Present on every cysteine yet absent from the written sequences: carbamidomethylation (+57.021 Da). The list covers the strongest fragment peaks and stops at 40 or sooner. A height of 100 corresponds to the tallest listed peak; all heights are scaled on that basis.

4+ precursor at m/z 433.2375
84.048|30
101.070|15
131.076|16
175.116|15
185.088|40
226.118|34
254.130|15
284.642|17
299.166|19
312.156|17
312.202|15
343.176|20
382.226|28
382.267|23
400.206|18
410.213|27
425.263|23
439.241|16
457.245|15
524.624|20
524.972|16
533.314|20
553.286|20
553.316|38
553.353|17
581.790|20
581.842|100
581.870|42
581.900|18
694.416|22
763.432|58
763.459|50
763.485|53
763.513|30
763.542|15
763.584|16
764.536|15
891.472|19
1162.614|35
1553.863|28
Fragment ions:
175.116	y1
425.263	y3
553.316	y4
763.459	y6
382.226	y6²⁺
533.314	y9²⁺
1162.614	y10
581.842	y10²⁺
524.624	y14³⁺
1553.863	y14-H2O
101.070	imm Q
Best match: ASPSPQPSSQPLQIHR, probable, 90%
Molecular formula: C74H120N24O24; Cleavages seen: 7 of 15; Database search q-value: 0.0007; Neutral mass: 1728.921 Da; Stretches of unproven order: A1-S2, P3-Q6, S8-Q10, P11-L12, I14-H15

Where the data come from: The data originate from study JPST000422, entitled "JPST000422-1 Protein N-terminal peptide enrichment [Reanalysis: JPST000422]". The sample: run type: fraction series; organism: Homo sapiens; strain: HEK293T; material: cells; extract: TrypN digest, SCX salt gradient fractionation; fraction: SCX fraction 28. The peptides result from digestion with trypsin. Recorded on Orbitrap Fusion Lumos.